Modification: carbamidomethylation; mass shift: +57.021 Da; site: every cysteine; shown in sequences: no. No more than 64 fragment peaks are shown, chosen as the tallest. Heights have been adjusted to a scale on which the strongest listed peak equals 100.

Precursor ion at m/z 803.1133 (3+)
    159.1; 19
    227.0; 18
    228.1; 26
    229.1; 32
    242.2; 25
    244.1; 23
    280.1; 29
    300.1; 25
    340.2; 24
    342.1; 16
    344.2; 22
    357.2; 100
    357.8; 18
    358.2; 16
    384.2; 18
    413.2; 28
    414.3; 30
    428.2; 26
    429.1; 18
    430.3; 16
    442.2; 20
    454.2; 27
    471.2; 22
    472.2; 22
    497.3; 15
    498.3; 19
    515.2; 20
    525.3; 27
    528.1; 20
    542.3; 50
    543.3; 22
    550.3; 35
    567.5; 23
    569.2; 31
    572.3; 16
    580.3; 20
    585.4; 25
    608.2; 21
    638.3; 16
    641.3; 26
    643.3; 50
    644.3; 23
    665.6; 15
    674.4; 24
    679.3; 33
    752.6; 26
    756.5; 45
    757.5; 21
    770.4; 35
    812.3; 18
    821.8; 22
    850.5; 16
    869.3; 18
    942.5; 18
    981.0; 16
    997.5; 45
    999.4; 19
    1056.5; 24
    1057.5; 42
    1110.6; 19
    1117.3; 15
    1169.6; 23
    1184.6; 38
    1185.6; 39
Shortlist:
1. IQDLALDLDLIQNWLTANPIK: 99%
Calculated mass: 2406.3159 Da; Precursor mass error: +0.9 ppm; Taxon: Trichodesmium erythraeum; Order not shown by the fragments: I1-Q2, D3-D9, N18-K21
Interpreted peaks: b3 or y3 357.2 | y5 542.3 | y6 643.3 | y7 756.5 | b9 997.5 | y10 1184.6 | y5-NH3 525.3 | y4-NH3 454.2 | b2 242.2 | b3-NH3 or y3-NH3 340.2 | y9 1056.5 | y6 isotope 644.3 | y5 isotope 543.3 | y4 471.2 | y7 isotope 757.5 | b10 1110.6 | W immonium 159.1 | y8 942.5

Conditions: The sample derives from Trichodesmium erythraeum IMS101. Experimental condition: strain: IMS101. The sample was digested using trypsin. Mass spectrometer used: Orbitrap Fusion. The fragment scans are low resolution (about ±0.5 m/z).